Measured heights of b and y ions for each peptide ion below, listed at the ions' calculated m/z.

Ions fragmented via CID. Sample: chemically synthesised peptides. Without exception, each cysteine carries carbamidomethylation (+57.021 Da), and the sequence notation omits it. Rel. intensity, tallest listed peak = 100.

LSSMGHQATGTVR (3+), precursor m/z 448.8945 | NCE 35
201.1234 16 b2
366.7036 9 y7^2+
375.2350 2 y3
406.6896 4 b8^2+
419.1959 1 b4
432.2565 7 y4
435.2330 1 y8^2+
463.7438 12 y9^2+
529.2640 15 y10^2+
533.3042 5 y5
572.7800 100 y11^2+
604.3413 2 y6
613.2762 2 b6
616.2960 62 y12^2+

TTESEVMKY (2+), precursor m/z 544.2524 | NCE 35
182.0812 34 y1
203.1026 25 b2
310.1761 52 y2
332.1452 4 b3
419.1772 3 b4
441.2166 28 y3
443.2048 4 y7^2+
453.7155 24 b8^2+
493.7286 10 y8^2+
548.2198 3 b5
647.2883 23 b6
669.3276 8 y5
756.3597 45 y6
778.3287 45 b7
885.4022 100 y7
906.4237 66 b8
986.4500 4 y8

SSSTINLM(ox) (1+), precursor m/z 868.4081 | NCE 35
279.1373 8 y2
363.1510 1 b4
393.1802 60 y3
476.2351 10 b5
506.2643 14 y4
590.2780 21 b6
607.3120 12 y5
694.3440 17 y6
703.3621 100 b7

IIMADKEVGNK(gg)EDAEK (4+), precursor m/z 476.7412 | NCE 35
227.1754 5 b2
347.1925 1 y3
417.2036 1 y6^2+
454.2283 1 y11^3+
462.2195 3 y4
502.7358 2 y8^2+
516.2496 5 y13^3+
544.2800 2 b5
552.2700 1 y9^2+
559.9298 100 y14^3+
591.2620 2 y5
597.6245 17 y15^3+
738.3522 3 y12^2+
773.8708 4 y13^2+

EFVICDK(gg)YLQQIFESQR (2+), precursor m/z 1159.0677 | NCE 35
376.1867 5 b3
390.2096 27 y3
489.2708 2 b4
518.2645 11 y8^2+
519.2521 35 y4
641.8105 1 b9^2+
649.3014 6 b5
656.3383 1 y10^2+
666.3206 100 y5
764.3284 6 b6
777.4072 8 y11^2+
779.4046 60 y6
834.9207 3 y12^2+
907.4632 92 y7
914.9360 34 y13^2+
971.4780 53 y14^2+
1006.4662 13 b7
1007.9826 1 b15^2+
1021.0122 14 y15^2+
1035.5217 94 y8
1072.0118 2 b16^2+
1094.5464 21 y16^2+
1148.6058 37 y9
1169.5295 4 b8
1282.6136 28 b9
1311.6692 56 y10
1410.6722 18 b10
1538.7308 14 b11
1553.8070 33 y11
1651.8148 30 b12
1668.8340 27 y12
1798.8833 16 b13
1828.8646 27 y13
1927.9259 16 b14
1941.9487 5 y14

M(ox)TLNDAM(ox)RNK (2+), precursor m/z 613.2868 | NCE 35
249.0903 40 b2
591.2443 80 b5
635.3293 100 y5
750.3563 20 y6
864.3992 40 y7

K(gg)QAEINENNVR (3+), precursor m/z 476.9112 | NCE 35
175.1190 11 y1
251.6402 4 y4^2+
274.1874 14 y2
286.1454 3 b4^2+
316.1616 12 y5^2+
342.6874 27 b5^2+
371.2037 18 b2
373.1830 67 y6^2+
388.2303 34 y3
399.7089 41 b6^2+
429.7250 21 y7^2+
442.2408 9 b3
464.2302 100 b7^2+
494.2463 2 y8^2+
502.2732 83 y4
521.2516 33 b8^2+
529.7649 16 y9^2+
571.2834 48 b4
578.2731 13 b9^2+
593.7942 1 y10^2+
627.8073 11 b10^2+
631.3158 45 y5
684.3675 45 b5
745.3588 17 y6
798.4105 12 b6
927.4531 3 b7

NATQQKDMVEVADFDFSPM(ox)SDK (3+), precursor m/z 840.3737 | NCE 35
349.1718 4 y3
414.1838 1 y7^2+
415.1936 3 b4
459.2109 2 b8^2+
496.2072 2 y4
508.7451 3 b9^2+
543.2521 4 b5
545.2315 2 y9^2+
573.2664 12 b10^2+
593.2599 44 y5
602.7450 4 y10^2+
622.8006 13 b11^2+
638.2635 4 y11^2+
658.3192 20 b12^2+
671.3471 3 b6
680.2920 65 y6
687.7977 6 y12^2+
715.8326 23 b13^2+
752.3190 8 y13^2+
786.3741 11 b7
789.3669 34 b14^2+
801.8533 5 y14^2+
827.3604 18 y7
846.8803 4 b15^2+
917.4146 5 b8
920.4146 100 b16^2+
924.8870 4 y16^2+
942.3873 23 y8
963.9305 73 b17^2+
988.9344 4 y17^2+
1012.4569 2 b18^2+
1016.4830 9 b9
1052.9637 4 y18^2+
1085.9746 17 b19^2+
1089.4557 18 y9
1116.9930 6 y19^2+
1129.4906 7 b20^2+
1145.5255 9 b10
1167.5168 2 y20^2+
1187.0042 10 b21^2+
1203.0354 1 y21^2+
1204.4827 17 y10
1244.5940 7 b11
1275.5198 7 y11
1315.6311 2 b12
1374.5883 2 y12
1503.6309 1 y13

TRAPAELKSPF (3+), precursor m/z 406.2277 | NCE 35
129.5817 1 b2^2+
166.0863 7 y1
213.6266 11 b4^2+
249.1452 35 b5^2+
258.1561 4 b2
263.1390 4 y2
296.1787 34 y5^2+
313.6665 100 b6^2+
329.1932 19 b3
350.1711 9 y3
360.7000 20 y6^2+
370.2085 51 b7^2+
426.2459 2 b4
434.2560 7 b8^2+
478.2660 56 y4
480.2635 4 y9^2+
497.2831 40 b5
526.2984 52 b10^2+
591.3501 67 y5
626.3256 27 b6
720.3926 12 y6
739.4097 4 b7

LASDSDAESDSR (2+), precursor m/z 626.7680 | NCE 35
185.1284 10 b2
262.1510 43 y2
272.1605 8 b3
377.1779 10 y3
387.1874 14 b4
433.6779 3 y8^2+
464.2100 43 y4
474.2195 8 b5
491.1914 2 y9^2+
534.7075 56 y10^2+
570.2260 17 y11^2+
589.2464 19 b6
593.2526 44 y5
660.2835 11 b7
664.2897 38 y6
779.3166 35 y7
789.3261 19 b8
866.3486 44 y8
876.3582 5 b9
981.3755 24 y9
991.3851 27 b10
1068.4076 100 y10
1078.4171 3 b11
1139.4447 8 y11

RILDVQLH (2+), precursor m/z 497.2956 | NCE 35
156.0768 40 y1
269.1608 14 y2
270.1924 2 b2
362.7030 4 y6^2+
383.2765 5 b3
397.2194 5 y3
419.2451 5 y7^2+
419.7609 12 b7^2+
597.3719 1 b5
611.3148 4 y5
724.3988 4 y6
725.4304 26 b6
837.4828 6 y7
838.5145 100 b7

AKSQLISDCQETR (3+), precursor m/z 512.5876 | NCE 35
175.1190 7 y1
200.1394 6 b2
203.1082 5 y3^2+
264.6606 4 b5^2+
267.1375 3 y4^2+
276.1666 24 y2
287.1714 2 b3
321.2027 26 b6^2+
347.1529 21 y5^2+
364.7187 9 b7^2+
405.2092 50 y3
415.2299 9 b4
422.2322 12 b8^2+
448.1823 100 y7^2+
502.2475 16 b9^2+
504.7244 38 y8^2+
528.3140 50 b5
533.2678 32 y4
561.2664 16 y9^2+
566.2768 11 b10^2+
625.2957 3 y10^2+
630.7981 11 b11^2+
641.3981 72 b6
668.8117 14 y11^2+
681.3219 6 b12^2+
693.2985 20 y5
728.4301 11 b7
732.8592 3 y12^2+
808.3254 15 y6
843.4570 11 b8
895.3574 63 y7
1003.4877 3 b9

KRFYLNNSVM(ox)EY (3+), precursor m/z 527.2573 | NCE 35
182.0812 8 y1
311.1237 4 y2
458.1591 3 y3
512.2722 5 b8^2+
561.8063 10 b9^2+
595.3351 2 b4
635.3240 50 b10^2+
699.8453 100 b11^2+
872.3455 6 y7